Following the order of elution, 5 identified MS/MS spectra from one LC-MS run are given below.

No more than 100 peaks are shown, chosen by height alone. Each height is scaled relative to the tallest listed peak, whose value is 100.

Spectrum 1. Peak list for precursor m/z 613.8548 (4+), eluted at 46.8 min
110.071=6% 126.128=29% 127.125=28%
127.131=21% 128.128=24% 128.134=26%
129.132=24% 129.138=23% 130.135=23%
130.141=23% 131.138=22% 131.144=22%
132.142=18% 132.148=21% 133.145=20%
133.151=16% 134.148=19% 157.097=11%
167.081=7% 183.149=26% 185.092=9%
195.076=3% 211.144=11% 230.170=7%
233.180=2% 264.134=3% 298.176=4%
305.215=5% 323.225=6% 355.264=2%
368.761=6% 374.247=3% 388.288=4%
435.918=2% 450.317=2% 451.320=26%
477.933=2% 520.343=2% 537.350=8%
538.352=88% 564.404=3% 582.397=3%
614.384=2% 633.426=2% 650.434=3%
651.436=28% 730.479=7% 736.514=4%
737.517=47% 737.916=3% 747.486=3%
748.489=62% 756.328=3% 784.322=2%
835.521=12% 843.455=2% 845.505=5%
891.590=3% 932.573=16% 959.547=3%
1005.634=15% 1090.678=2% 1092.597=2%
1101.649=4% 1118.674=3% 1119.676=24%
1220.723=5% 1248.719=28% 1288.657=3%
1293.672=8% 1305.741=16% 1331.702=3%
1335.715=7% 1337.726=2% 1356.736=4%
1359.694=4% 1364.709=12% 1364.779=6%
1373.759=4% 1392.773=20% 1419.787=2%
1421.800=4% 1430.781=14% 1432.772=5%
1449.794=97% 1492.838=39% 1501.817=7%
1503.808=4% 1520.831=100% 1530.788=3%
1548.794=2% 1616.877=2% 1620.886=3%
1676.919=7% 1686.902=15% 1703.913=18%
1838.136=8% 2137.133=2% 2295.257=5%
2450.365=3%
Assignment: (+304.21)-K(+304.21)PGNNEGSGAPSPLSK(+304.21), probability 99%
Modifications: a TMTpro tag on the N-terminus, a TMTpro tag on K1 and a TMTpro tag on K16
Monoisotopic mass: 2451.3903 Da
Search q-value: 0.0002
Assigned peaks: 451.32 (y1) | 538.35 (y2) | 651.44 (y3) | 748.49 (y4) | 835.52 (y5) | 932.57 (y6) | 737.52 (b1) | 891.59 (b3) | 1005.63 (b4) | 1119.68 (b5) | 1248.72 (b6) | 1305.74 (b7) | 1392.77 (b8) | 1449.79 (b9) | 1520.83 (b10) | 520.34 (y2-H2O) | 633.43 (y3-H2O) | 730.48 (y4-H2O) | 1432.77 (b9-NH3) | 1503.81 (b10-NH3) | 1686.90 (b12-H2O) | 1220.72 (a6) | 1364.78 (a8) | 1421.80 (a9) | 1492.84 (a10) | 157.10 (int PS-CO) | 167.08 (int PS-H2O) | 183.15 (int PL-CO) | 185.09 (int PS) | 211.14 (int PL) | 298.18 (int SPL) | 305.22 (tag ion) | 126.13 (reporter) | 127.13 (reporter) | 127.13 (reporter) | 128.13 (reporter) | 128.13 (reporter) | 129.13 (reporter) | 129.14 (reporter) | 130.14 (reporter) | 130.14 (reporter) | 131.14 (reporter) | 131.14 (reporter) | 132.14 (reporter) | 132.15 (reporter) | 133.15 (reporter) | 133.15 (reporter) | 134.15 (reporter)

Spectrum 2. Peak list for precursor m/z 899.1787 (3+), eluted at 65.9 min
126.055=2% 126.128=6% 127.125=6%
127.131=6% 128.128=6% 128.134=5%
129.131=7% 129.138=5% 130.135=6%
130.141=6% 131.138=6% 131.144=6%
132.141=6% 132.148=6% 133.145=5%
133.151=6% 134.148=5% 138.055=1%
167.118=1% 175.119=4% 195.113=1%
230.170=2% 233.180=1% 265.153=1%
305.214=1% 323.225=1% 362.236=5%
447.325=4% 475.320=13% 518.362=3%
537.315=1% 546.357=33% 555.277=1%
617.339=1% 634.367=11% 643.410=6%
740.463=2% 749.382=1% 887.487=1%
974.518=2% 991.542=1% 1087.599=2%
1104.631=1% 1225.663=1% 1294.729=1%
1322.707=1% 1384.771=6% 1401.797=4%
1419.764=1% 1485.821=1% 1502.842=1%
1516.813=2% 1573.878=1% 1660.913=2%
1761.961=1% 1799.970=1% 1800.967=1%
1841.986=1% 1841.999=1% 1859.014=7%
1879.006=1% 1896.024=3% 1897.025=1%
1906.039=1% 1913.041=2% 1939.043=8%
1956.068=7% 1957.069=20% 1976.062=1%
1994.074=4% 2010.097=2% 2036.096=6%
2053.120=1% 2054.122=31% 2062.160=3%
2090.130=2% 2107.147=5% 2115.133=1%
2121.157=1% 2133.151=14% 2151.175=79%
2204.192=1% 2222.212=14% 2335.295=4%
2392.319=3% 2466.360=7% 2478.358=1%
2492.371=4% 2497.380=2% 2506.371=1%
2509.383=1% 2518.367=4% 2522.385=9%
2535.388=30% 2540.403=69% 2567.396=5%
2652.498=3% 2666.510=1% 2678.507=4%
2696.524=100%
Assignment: (+304.21)-GLAPPPPTSATPSLLSNRPPPPAR, probability 90%
Modifications: a TMTpro tag on the N-terminus
Monoisotopic mass: 2694.5142 Da
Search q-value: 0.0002
Assigned peaks: 175.12 (y1) | 537.32 (y5) | 634.37 (y6) | 991.54 (y9) | 1104.63 (y10) | 1401.80 (y13) | 1502.84 (y14) | 1573.88 (y15) | 1660.91 (y16) | 1761.96 (y17) | 1859.01 (y18) | 1956.07 (y19) | 2053.12 (y20) | 362.24 (b1) | 475.32 (b2) | 546.36 (b3) | 643.41 (b4) | 740.46 (b5) | 1294.73 (b11) | 2062.16 (b18) | 617.34 (y6-NH3) | 887.49 (y8-NH3) | 974.52 (y9-NH3) | 1087.60 (y10-NH3) | 1384.77 (y13-NH3) | 1485.82 (y14-NH3) | 1841.99 (y18-NH3) | 1939.04 (y19-NH3) | 2036.10 (y20-NH3) | 2133.15 (y21-NH3) | 2204.19 (y22-NH3) | 2335.30 (b21-H2O) | 447.33 (a2) | 518.36 (a3) | 555.28 (int PPTSAT) | 305.21 (tag ion) | 126.13 (reporter) | 127.13 (reporter) | 127.13 (reporter) | 128.13 (reporter) | 128.13 (reporter) | 129.13 (reporter) | 129.14 (reporter) | 130.14 (reporter) | 130.14 (reporter) | 131.14 (reporter) | 131.14 (reporter) | 132.14 (reporter) | 132.15 (reporter) | 133.15 (reporter) | 133.15 (reporter) | 134.15 (reporter)

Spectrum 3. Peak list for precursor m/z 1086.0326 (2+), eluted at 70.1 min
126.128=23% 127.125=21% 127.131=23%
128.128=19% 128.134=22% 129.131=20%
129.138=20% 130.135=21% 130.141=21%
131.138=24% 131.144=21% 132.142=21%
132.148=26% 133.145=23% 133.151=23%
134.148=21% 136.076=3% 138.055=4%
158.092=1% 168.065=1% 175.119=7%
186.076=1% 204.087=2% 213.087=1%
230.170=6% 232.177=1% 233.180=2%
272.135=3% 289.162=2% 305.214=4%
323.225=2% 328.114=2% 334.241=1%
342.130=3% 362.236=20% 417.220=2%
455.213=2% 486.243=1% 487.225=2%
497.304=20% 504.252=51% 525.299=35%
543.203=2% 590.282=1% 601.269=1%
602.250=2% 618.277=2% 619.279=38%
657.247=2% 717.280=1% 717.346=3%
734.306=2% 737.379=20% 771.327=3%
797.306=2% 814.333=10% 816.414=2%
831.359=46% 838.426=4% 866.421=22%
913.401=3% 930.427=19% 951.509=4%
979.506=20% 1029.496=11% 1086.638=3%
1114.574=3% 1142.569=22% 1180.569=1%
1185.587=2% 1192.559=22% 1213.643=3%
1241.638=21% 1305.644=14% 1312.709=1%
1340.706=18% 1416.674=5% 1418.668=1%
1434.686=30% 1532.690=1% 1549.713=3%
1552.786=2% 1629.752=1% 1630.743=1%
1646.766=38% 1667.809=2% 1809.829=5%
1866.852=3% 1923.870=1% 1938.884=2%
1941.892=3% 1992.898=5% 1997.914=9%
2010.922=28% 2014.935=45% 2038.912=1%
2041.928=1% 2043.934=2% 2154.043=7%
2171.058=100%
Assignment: (+304.21)-GYPDEIYVVPDDSQNR, probability 99%
Modifications: a TMTpro tag on the N-terminus
Monoisotopic mass: 2170.0503 Da
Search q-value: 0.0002
Assigned peaks: 175.12 (y1) | 289.16 (y2) | 417.22 (y3) | 504.25 (y4) | 619.28 (y5) | 734.31 (y6) | 831.36 (y7) | 930.43 (y8) | 1029.50 (y9) | 1192.56 (y10) | 1305.64 (y11) | 1434.69 (y12) | 1549.71 (y13) | 1646.77 (y14) | 1809.83 (y15) | 362.24 (b1) | 525.30 (b2) | 737.38 (b4) | 866.42 (b5) | 979.51 (b6) | 1142.57 (b7) | 1241.64 (b8) | 1340.71 (b9) | 1552.79 (b11) | 1667.81 (b12) | 158.09 (y1-NH3) | 272.14 (y2-NH3) | 486.24 (y4-H2O) | 487.23 (y4-NH3) | 601.27 (y5-H2O) | 602.25 (y5-NH3) | 717.28 (y6-NH3) | 814.33 (y7-NH3) | 913.40 (y8-NH3) | 1416.67 (y12-H2O) | 1532.69 (y13-NH3) | 1629.75 (y14-NH3) | 334.24 (a1) | 497.30 (a2) | 838.43 (a5) | 951.51 (a6) | 1114.57 (a7) | 1213.64 (a8) | 1312.71 (a9) | 2171.06 (prec) | 213.09 (int PD) | 328.11 (int PDD) | 342.13 (int PDE) | 455.21 (int PDEI) | 543.20 (int PDDSQ) | 618.28 (int PDEIY) | 657.25 (int PDDSQN) | 717.35 (int PDEIYV) | 136.08 (imm(Y)) | 305.21 (tag ion) | 126.13 (reporter) | 127.13 (reporter) | 127.13 (reporter) | 128.13 (reporter) | 128.13 (reporter) | 129.13 (reporter) | 129.14 (reporter) | 130.14 (reporter) | 130.14 (reporter) | 131.14 (reporter) | 131.14 (reporter) | 132.14 (reporter) | 132.15 (reporter) | 133.15 (reporter) | 133.15 (reporter) | 134.15 (reporter) | 1630.74 (y14-NH3 iso1)

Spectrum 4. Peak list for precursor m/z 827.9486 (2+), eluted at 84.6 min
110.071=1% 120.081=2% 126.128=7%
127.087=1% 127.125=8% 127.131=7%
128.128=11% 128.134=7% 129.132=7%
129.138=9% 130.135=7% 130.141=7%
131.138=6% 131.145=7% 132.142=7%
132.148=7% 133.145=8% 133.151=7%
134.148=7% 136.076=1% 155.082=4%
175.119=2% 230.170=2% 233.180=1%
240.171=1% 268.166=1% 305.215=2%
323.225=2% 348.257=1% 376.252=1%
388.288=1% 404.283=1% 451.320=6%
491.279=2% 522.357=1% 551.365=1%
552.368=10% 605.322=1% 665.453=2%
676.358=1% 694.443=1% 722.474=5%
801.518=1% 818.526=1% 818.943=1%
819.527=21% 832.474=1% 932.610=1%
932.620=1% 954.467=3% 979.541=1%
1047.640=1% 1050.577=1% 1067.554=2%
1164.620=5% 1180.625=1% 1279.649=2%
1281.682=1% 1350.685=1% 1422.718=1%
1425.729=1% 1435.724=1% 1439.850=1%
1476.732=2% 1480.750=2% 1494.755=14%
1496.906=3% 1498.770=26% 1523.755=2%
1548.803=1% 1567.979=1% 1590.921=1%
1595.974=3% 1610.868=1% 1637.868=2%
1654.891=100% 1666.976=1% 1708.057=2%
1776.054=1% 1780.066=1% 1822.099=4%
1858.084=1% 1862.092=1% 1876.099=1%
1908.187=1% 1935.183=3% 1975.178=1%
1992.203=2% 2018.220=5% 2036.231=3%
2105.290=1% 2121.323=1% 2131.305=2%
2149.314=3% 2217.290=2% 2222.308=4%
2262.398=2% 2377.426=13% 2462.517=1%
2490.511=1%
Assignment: (+304.21)-ADNAFMLLTQAR, probability 90%
Modifications: a TMTpro tag on the N-terminus
Monoisotopic mass: 1653.8833 Da
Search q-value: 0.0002
Assigned peaks: 175.12 (y1) | 832.47 (y7) | 979.54 (y8) | 1050.58 (y9) | 1164.62 (y10) | 1279.65 (y11) | 376.25 (b1) | 491.28 (b2) | 605.32 (b3) | 676.36 (b4) | 954.47 (b6) | 1067.55 (b7) | 1281.68 (b9) | 348.26 (a1) | 818.94 (prec-H2O²⁺) | 1654.89 (prec) | 120.08 (imm(F)) | 305.22 (tag ion) | 126.13 (reporter) | 127.13 (reporter) | 127.13 (reporter) | 128.13 (reporter) | 128.13 (reporter) | 129.13 (reporter) | 129.14 (reporter) | 130.14 (reporter) | 130.14 (reporter) | 131.14 (reporter) | 131.15 (reporter) | 132.14 (reporter) | 132.15 (reporter) | 133.15 (reporter) | 133.15 (reporter) | 134.15 (reporter)

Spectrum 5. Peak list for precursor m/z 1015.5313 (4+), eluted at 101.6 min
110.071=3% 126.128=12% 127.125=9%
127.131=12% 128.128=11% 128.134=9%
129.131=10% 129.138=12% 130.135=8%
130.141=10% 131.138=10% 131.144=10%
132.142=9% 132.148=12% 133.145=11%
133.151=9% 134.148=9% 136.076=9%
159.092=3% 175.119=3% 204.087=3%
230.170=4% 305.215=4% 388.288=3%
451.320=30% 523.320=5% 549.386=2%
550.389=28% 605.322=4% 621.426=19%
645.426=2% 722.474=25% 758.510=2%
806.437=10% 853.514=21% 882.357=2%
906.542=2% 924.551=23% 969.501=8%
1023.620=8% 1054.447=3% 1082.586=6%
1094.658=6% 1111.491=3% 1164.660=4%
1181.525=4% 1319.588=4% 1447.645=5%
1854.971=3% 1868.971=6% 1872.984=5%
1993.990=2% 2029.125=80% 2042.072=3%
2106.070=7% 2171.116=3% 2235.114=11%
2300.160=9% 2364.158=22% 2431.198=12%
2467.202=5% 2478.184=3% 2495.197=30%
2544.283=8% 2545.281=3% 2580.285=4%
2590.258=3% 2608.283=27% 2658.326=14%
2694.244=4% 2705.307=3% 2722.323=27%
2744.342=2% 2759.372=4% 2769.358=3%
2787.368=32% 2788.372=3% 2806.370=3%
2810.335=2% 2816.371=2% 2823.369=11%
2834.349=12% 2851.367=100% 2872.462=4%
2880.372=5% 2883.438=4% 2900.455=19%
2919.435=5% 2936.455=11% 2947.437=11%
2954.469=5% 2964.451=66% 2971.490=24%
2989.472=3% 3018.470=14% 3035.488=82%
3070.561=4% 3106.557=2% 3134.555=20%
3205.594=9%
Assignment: (+304.21)-GQDM(+15.99)ETEAHQNK(+304.21)LEEMINELAVAMTAVK(+304.21), probability 99%
Modifications: a TMTpro tag on the N-terminus, oxidation on M4, a TMTpro tag on K12 and a TMTpro tag on K28
Monoisotopic mass: 4058.0944 Da
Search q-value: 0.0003
Assigned peaks: 451.32 (y1) | 550.39 (y2) | 621.43 (y3) | 722.47 (y4) | 853.51 (y5) | 924.55 (y6) | 1023.62 (y7) | 1094.66 (y8) | 605.32 (b3) | 1111.49 (b7) | 1319.59 (b9) | 1447.65 (b10) | 1993.99 (b12) | 906.54 (y6-H2O) | 2478.18 (b16-H2O) | 2545.28 (b17-CH4SO) | 2705.31 (b18-H2O) | 2788.37 (b19-CH4SO) | 2834.35 (b19-H2O) | 2947.44 (b20-H2O) | 3018.47 (b21-H2O) | 110.07 (imm(H)) | 305.22 (tag ion) | 126.13 (reporter) | 127.13 (reporter) | 127.13 (reporter) | 128.13 (reporter) | 128.13 (reporter) | 129.13 (reporter) | 129.14 (reporter) | 130.14 (reporter) | 130.14 (reporter) | 131.14 (reporter) | 131.14 (reporter) | 132.14 (reporter) | 132.15 (reporter) | 133.15 (reporter) | 133.15 (reporter) | 134.15 (reporter)

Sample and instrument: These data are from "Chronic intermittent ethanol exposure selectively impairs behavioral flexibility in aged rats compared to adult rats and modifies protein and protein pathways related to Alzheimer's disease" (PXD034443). The material is from Rattus norvegicus. Digest: trypsin. MS instrument: Q Exactive HF.